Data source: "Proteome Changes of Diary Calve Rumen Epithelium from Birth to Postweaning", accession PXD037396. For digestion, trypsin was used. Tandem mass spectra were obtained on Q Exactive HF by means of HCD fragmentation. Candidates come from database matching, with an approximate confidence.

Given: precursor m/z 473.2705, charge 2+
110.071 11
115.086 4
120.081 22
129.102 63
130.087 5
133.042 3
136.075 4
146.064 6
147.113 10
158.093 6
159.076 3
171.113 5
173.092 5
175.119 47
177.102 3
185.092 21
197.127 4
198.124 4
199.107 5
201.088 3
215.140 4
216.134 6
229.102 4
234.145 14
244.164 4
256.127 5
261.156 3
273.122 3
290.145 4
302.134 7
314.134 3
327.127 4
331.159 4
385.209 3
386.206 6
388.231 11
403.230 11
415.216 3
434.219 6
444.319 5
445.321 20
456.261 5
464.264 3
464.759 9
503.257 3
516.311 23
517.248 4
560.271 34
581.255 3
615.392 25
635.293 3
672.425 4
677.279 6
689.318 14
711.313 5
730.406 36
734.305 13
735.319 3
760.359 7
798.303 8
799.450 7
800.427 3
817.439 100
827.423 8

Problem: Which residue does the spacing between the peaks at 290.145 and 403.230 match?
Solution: The spacing comes out at 113.085. That corresponds to leucine or isoleucine (L/I), residue mass 113.084.

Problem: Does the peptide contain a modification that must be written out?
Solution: No.

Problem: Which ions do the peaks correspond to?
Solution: 175.119 is y(1); 290.145 is y(2); 403.230 is y(3); 516.311 is y(4); 730.406 is y(6); 817.439 is y(7); 216.134 is b(2); 331.159 is b(3); 158.093 is y(1)-17; 273.122 is y(2)-17; 386.206 is y(3)-17; 198.124 is b(2)-18; 199.107 is b(2)-17; 314.134 is b(3)-17; 464.264 is parent-18^2+; 464.759 is parent-17^2+; 302.134 is internal SDV; 415.216 is internal SDVI

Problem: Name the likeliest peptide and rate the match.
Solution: KSDVILDR (confidence 0.99)